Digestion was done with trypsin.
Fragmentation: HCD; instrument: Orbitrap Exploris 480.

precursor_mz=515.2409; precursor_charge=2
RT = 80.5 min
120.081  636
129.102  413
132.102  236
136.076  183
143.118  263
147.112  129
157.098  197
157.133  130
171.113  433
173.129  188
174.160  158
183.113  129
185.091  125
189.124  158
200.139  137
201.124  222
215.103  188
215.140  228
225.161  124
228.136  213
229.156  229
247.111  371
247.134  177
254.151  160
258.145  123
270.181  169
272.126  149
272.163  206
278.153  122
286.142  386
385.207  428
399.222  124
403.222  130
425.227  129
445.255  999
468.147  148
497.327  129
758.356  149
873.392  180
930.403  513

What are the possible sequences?
VGDGFEFMK (confident, 99%)

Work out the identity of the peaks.
- 120.081: imm(F)
- 129.102: a2
- 147.112: y1
- 157.098: b2
- 272.126: b3
- 278.153: y2
- 425.227: y3
- 758.356: y6
- 873.392: y7
- 930.403: y8

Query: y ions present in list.
y1, y2, y3, y6, y7 and y8.